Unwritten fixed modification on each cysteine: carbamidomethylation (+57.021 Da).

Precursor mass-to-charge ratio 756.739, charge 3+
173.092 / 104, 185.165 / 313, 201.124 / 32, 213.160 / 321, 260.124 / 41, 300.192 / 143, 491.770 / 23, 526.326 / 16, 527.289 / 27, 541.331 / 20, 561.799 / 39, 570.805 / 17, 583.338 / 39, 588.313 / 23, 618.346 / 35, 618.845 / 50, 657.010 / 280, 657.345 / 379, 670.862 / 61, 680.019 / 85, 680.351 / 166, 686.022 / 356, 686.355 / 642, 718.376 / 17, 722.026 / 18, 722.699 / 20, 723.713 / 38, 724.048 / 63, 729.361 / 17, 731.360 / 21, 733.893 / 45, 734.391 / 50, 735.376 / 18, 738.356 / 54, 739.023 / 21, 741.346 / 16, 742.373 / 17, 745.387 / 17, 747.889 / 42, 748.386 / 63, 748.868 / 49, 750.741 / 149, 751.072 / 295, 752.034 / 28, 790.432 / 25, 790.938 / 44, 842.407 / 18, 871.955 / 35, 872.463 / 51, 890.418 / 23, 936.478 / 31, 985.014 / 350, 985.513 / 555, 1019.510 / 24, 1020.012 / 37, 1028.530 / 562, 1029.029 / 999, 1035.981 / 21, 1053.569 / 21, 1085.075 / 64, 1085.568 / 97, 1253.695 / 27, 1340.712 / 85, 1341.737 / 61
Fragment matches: y5 at 541.33; y10^2+ at 583.34; y12^2+ at 733.89; y13^2+ at 790.43; y14^2+ at 871.96; y15^2+ at 936.48; y16^2+ at 985.01; y16^3+ at 657.01; y17^2+ at 1028.53; y17^3+ at 686.02; y18^2+ at 1085.08; y18^3+ at 723.71; b2 at 213.16; b3 at 300.19; y17-18^2+ at 1019.51; y17-17^2+ at 1020.01; a2 at 185.17; parent-18^3+ at 750.74; parent-17^3+ at 751.07; y16^3+ isotope at 657.35; y17^3+ isotope at 686.36; y18^3+ isotope at 724.05; y12^2+ isotope at 734.39; y13^2+ isotope at 790.94; y14^2+ isotope at 872.46; y16^2+ isotope at 985.51; y17^2+ isotope at 1029.03; y18^2+ isotope at 1085.57
Shortlist:
- VLSPEYLWDDRKPQPPSLK - 0.99
Mods: none; Calculated monoisotopic mass: 2267.1950 Da; Share of listed intensity explained: 81%; Backbone bonds with an ion: 9 of 18; Measured neutral mass: 2267.195 Da; Order not fixed by the main ion series: W8-D9, D10-Q14, P15-K19

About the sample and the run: Fragmentation was carried out by HCD. The sample consists of synthetic peptides.